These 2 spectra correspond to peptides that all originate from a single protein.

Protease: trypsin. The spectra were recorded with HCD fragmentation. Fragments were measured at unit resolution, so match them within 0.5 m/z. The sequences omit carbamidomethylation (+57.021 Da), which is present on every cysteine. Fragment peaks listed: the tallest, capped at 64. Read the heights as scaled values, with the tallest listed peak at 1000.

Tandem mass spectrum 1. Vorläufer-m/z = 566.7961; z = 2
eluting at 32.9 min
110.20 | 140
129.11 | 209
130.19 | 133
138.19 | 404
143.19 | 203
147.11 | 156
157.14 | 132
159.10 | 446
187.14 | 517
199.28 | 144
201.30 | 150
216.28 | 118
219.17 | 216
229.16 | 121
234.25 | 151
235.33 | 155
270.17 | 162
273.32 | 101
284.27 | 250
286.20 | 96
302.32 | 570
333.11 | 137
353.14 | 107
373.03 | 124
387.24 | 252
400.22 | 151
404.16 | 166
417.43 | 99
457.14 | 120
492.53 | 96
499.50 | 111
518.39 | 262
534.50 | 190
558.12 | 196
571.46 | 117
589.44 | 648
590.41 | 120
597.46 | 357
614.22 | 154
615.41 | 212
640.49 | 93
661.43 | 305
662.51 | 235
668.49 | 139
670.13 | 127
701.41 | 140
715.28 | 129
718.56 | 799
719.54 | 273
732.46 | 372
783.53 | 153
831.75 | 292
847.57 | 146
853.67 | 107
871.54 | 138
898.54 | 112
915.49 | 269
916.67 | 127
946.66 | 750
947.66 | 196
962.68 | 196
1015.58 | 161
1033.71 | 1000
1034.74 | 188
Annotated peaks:
234.25 → y_2+
518.39 → y_5+
589.44 → y_6+
718.56 → y_7+
831.75 → y_8+
946.66 → y_9+
1033.71 → y_10+
187.14 → b_2+
302.32 → b_3+
615.41 → b_6+
216.28 → y_2-H2O+
571.46 → y_6-H2O+
284.27 → b_3-H2O+
597.46 → b_6-H2O+
783.53 → b_8-NH3+
558.12 → parent-H2O++
590.41 → y_6+ isotope
719.54 → y_7+ isotope
947.66 → y_9+ isotope
1034.74 → y_10+ isotope
Peptide matches: {"VSDLEANAVSK": "secure"}

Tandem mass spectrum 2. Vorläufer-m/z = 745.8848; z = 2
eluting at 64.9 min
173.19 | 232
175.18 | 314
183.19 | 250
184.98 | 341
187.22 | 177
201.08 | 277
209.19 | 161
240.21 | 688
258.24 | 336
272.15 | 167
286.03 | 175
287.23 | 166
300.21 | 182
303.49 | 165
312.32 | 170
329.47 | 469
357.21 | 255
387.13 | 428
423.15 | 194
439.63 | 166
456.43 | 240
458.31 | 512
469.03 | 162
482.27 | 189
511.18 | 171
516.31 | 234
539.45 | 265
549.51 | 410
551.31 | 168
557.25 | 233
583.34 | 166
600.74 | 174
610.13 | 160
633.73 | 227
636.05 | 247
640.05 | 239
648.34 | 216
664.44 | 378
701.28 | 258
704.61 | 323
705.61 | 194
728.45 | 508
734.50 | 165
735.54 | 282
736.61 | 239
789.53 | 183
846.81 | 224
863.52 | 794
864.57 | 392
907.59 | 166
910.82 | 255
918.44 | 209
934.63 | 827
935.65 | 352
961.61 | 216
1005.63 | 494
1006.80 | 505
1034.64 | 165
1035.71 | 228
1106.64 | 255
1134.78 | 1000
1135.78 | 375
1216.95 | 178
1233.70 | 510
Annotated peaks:
175.18 → y_1+
549.51 → y_4+
664.44 → y_5+
735.54 → y_6+
863.52 → y_7+
934.63 → y_8+
1005.63 → y_9+
1134.78 → y_10+
1233.70 → y_11+
187.22 → b_2+
258.24 → b_3+
357.21 → b_4+
557.25 → b_6+
240.21 → b_3-H2O+
539.45 → b_6-H2O+
458.31 → a_5+
864.57 → y_7+ isotope
935.65 → y_8+ isotope
1135.78 → y_10+ isotope
Peptide matches: {"VSAVEAAQADFVQR": "secure"}

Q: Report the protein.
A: Outer membrane protein SlpA (slpA, Q9RRB6).

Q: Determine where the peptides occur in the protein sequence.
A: VSDLEANAVSK (120-130), VSAVEAAQADFVQR (205-218).

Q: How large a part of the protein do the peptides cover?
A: 25 of 1167 residues covered (2%).